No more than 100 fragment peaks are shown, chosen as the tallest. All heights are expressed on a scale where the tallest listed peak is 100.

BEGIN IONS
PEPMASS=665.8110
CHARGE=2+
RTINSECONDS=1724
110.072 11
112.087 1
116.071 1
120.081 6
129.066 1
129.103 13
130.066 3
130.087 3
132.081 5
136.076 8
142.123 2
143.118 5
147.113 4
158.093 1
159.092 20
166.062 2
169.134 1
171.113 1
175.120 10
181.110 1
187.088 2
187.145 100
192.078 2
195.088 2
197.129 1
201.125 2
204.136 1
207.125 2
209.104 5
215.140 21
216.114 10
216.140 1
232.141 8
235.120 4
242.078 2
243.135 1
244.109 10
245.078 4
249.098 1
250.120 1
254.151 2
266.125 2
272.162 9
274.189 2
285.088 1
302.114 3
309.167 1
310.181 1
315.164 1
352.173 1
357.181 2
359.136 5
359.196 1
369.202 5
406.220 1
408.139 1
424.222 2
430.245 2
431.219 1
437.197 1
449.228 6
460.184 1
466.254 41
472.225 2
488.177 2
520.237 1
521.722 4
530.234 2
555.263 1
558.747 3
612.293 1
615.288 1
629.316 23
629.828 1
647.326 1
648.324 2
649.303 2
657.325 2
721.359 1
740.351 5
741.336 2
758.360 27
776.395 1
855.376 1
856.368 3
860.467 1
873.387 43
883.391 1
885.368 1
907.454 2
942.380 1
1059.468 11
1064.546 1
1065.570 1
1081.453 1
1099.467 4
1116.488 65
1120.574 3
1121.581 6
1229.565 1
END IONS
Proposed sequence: TLGWDEYPHGR
Confidence in the match: tentative, 50%
Could also be: TIGWDEYPHGR - tentative, 50%
Neutral mass: 1329.607 Da
Fragment ions (best match):
y1 +R 175.120
y2 +G 232.141
y3 +H 369.202
y4 +P 466.254
y5 +Y 629.316
y5²⁺ 315.164
y6 +E 758.360
y7 +D 873.387
y7²⁺ 437.197
y8 +W 1059.468
y8²⁺ 530.234
y9 +G 1116.488
y9²⁺ 558.747
y10 +L 1229.565
y10²⁺ 615.288
b2 +TL 215.140
b3 +G 272.162
y1-NH3 158.093
y3-NH3 352.173
y4-NH3 449.228
y5-NH3 612.293
y6-H2O 740.351
y6-NH3 741.336
y7-H2O 855.376
y7-NH3 856.368
y8-NH3²⁺ 521.722
b2-H2O 197.129
b3-H2O 254.151
b5-H2O 555.263
a2 187.145
internal LG-CO 143.118
internal LG 171.113
internal HG 195.088
internal PH-CO 207.125
internal GW-CO 216.114
internal PH 235.120
internal GW 244.109
internal DE 245.078
internal WD 302.114
internal GWD 359.136
internal DEY 408.139
internal GWDE 488.177
H immonium 110.072
R-NH3 immonium 112.087
Y immonium 136.076
W immonium 159.092

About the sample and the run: Cleavage enzyme: trypsin. Fragmented by HCD.